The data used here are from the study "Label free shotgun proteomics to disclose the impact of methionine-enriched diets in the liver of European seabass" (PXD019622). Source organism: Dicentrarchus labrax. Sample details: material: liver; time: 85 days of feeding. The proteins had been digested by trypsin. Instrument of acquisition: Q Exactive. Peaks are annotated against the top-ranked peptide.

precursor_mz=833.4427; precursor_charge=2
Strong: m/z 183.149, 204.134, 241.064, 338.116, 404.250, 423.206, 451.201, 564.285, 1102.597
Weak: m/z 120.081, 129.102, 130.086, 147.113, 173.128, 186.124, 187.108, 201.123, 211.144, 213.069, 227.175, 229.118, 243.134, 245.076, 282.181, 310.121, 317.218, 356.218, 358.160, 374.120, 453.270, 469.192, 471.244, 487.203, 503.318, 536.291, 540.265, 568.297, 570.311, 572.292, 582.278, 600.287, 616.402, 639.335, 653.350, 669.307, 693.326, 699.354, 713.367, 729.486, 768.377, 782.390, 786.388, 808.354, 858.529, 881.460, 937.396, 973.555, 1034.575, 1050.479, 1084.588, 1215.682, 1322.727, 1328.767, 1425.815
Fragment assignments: {"y1": 147.113, "y2": 204.134, "y3": 317.218, "y4": 404.250, "y5": 503.318, "y6": 616.402, "y7": 729.486, "y8": 858.529, "y9": 973.555, "y10": 1102.597, "y11": 1215.682, "y12": 1328.767, "y13": 1425.815, "b2": 241.064, "b3": 338.116, "b4": 451.201, "b5": 564.285, "b6": 693.326, "b7": 808.354, "b8": 937.396, "b9": 1050.479, "y1-18": 129.102, "y1-17": 130.086, "y2-18": 186.124, "y2-17": 187.108, "y10-18": 1084.588, "a2": 213.069, "a3": 310.121, "a4": 423.206, "a5": 536.291, "internal SI-28": 173.128, "internal PL-28": 183.149, "internal SI": 201.123, "internal PL": 211.144, "internal LL": 227.175, "internal LE": 243.134, "internal ED": 245.076, "internal LLE": 356.218, "internal LED": 358.160, "internal EDE": 374.120, "internal PLLE": 453.270, "internal LLED": 471.244, "internal LEDE": 487.203, "internal PLLED": 568.297}
Peptide matches:
1. C(+39.99)PPLLEDELLVSIGK 75%
Observed mass: 1664.871 Da